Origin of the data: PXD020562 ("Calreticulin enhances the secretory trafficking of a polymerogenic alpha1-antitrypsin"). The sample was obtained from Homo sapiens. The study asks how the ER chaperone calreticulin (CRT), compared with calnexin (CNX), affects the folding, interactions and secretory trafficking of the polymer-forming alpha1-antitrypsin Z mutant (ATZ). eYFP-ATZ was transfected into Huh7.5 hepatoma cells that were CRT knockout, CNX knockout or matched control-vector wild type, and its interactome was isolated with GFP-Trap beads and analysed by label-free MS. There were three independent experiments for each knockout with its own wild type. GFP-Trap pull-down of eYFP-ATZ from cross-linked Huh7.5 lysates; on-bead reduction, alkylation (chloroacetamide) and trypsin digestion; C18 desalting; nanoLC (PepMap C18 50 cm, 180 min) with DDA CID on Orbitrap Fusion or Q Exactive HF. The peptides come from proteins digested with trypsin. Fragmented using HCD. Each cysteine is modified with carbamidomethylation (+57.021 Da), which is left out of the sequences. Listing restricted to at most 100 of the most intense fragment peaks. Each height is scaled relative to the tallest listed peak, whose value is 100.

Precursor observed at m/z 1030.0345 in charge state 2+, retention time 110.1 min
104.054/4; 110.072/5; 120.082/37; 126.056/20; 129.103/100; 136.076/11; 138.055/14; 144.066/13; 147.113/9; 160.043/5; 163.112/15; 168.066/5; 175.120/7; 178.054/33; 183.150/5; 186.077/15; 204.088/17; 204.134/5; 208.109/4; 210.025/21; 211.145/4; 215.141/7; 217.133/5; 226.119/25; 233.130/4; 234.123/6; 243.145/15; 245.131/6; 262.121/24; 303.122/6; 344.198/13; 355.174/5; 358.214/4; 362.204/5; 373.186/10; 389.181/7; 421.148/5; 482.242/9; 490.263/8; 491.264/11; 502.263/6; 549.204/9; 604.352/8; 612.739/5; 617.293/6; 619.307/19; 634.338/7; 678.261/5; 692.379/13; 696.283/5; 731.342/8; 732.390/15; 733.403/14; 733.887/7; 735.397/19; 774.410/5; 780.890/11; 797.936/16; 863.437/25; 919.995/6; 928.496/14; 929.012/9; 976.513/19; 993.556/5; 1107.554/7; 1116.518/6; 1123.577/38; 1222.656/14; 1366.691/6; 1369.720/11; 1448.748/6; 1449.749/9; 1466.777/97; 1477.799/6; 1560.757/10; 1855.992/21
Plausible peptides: {"FNKPFVFLMIEQNT(+203.08)K": "90%"}
Elemental formula: C96H147N21O27S | Share of listed intensity explained: 68% | Backbone bonds with an ion: 12 of 14 | Stretches of unproven order: F1-N2, N13-T14
Matched peaks:
mz,ion
129.103,y1-H2O
1466.777,y12
1123.577,y9
120.082,imm(F)
863.437,y7
262.121,b2
1855.992,Y0
976.513,y8
619.307,y5
735.397,PFVFLM internal
204.088,HexNAc oxonium
797.936,y13^2+
186.077,HexNAc-H2O oxonium
243.145,NK internal
732.390,y6
1222.656,y10
138.055,HexNAc fragment oxonium
928.496,Y0^2+
733.403,b6
344.198,y3-H2O
144.066,HexNAc fragment oxonium
1369.720,y11
491.264,PFVF internal
373.186,b3-NH3
147.113,y1
1449.749,y12-NH3
604.352,PFVFL internal
490.263,y4
733.887,y12^2+
634.338,b5
245.131,PF internal
1448.748,y12-H2O
234.123,a2
993.556,b8
217.133,PF-CO internal
362.204,y3
168.066,HexNAc-2H2O oxonium
358.214,LMI internal
104.054,imm(M)